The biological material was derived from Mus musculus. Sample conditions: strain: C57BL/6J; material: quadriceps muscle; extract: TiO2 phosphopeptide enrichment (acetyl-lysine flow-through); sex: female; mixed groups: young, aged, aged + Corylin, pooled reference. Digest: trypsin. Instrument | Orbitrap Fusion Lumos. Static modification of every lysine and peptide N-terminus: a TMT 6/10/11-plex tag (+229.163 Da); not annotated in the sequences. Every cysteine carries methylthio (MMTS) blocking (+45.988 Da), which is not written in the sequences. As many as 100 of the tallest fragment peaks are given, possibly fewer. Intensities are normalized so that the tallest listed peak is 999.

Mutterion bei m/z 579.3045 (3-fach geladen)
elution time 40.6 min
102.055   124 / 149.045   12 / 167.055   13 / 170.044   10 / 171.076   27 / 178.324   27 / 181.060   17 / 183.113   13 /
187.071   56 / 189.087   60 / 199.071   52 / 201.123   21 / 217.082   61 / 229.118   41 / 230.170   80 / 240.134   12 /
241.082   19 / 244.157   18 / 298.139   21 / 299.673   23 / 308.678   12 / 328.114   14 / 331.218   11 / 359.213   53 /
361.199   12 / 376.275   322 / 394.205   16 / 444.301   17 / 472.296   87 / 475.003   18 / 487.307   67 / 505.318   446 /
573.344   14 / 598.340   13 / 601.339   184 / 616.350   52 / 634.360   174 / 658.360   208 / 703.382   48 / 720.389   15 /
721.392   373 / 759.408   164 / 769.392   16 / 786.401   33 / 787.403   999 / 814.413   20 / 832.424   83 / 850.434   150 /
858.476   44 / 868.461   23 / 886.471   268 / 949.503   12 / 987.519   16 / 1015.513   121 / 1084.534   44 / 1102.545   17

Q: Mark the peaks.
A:
y(1)+ +K: 376.275
y(2)+ +Q[+0.9840]: 505.318
y(3)+ +E: 634.360
y(4)+ +S: 721.392
y(4)++: 361.199
y(5)+ +E: 850.434
y(6)+ +V: 949.503
b(1)+ +E: 359.213
b(2)+ +L: 472.296
b(3)+ +E: 601.339
b(4)+ +G: 658.360
b(5)+ +E: 787.403
b(6)+ +V: 886.471
b(7)+ +E: 1015.513
b(8)+ +S: 1102.545
y(2)-H2O+: 487.307
y(3)-H2O+: 616.350
y(3)-H2O++: 308.678
y(4)-H2O+: 703.382
y(5)-H2O+: 832.424
b(5)-H2O+: 769.392
b(6)-H2O+: 868.461
b(8)-H2O+: 1084.534
a(1)+: 331.218
a(2)+: 444.301
a(3)+: 573.344
a(5)+: 759.408
a(6)+: 858.476
a(7)+: 987.519
int(EG): 187.071
int(ES-CO): 189.087
int(ES-H2O): 199.071
int(EV-CO): 201.123
int(ES): 217.082
int(EV): 229.118
imm(E): 102.055
cleaved tag: 230.170

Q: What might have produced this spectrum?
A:
#1 ELEGEVESEQ[+0.9840]K (99%)

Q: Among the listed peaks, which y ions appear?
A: y1, y2, y3, y4, y5 and y6.

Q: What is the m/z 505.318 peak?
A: The annotation at m/z 505.318 is y(2)+, which stands for the last 2 residues (QK), charge 1+.

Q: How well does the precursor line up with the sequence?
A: Against the calculated m/z of 579.3049, the error is -0.7 ppm.